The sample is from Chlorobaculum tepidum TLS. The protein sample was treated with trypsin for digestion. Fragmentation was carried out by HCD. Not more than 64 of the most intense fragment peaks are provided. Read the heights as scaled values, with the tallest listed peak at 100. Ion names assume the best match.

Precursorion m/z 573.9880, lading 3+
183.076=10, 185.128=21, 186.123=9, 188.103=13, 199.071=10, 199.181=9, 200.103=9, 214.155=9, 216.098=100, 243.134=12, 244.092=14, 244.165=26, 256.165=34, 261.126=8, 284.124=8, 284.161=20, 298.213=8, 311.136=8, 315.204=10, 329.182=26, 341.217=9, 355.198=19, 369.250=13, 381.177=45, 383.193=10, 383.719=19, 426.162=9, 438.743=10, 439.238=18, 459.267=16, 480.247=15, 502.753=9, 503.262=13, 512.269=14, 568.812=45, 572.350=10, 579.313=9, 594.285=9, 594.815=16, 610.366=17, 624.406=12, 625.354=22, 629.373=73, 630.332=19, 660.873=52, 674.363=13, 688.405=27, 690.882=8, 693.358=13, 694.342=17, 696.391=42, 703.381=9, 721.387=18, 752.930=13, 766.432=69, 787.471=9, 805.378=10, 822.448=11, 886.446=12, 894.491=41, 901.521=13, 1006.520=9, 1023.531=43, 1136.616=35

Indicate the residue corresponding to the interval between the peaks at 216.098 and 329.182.
Peak-to-peak difference 113.084; matches leucine or isoleucine (L/I), residue mass 113.084.

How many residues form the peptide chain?
Residues: 16.

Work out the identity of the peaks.
459.267 = y4, 572.350 = y5 +I, 629.373 = y6 +G, 766.432 = y7 +H, 383.719 = y7(2+), 894.491 = y8 +Q, 1023.531 = y9 +E, 512.269 = y9(2+), 1136.616 = y10 +L, 568.812 = y10(2+), 625.354 = y11(2+) +I, 660.873 = y12(2+) +A, 696.391 = y13(2+) +A, 752.930 = y14(2+) +L, 216.098 = b2 +TN, 329.182 = b3 +L, 439.238 = y8-NH3(2+), 503.262 = y9-H2O(2+), 199.071 = b2-NH3, 383.193 = b4-NH3, 188.103 = a2, 185.128 = internal LA, 243.134 = internal LE, 256.165 = internal LAA, 298.213 = internal AIL, 369.250 = internal LAAI

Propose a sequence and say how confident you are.
TNLAAILEQHGIANVR [0.99]

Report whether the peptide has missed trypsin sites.
No site was missed.

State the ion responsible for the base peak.
m/z 216.098 represents b2, namely the first 2 residues (TN), charge 1+.

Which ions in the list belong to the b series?
b2 and b3.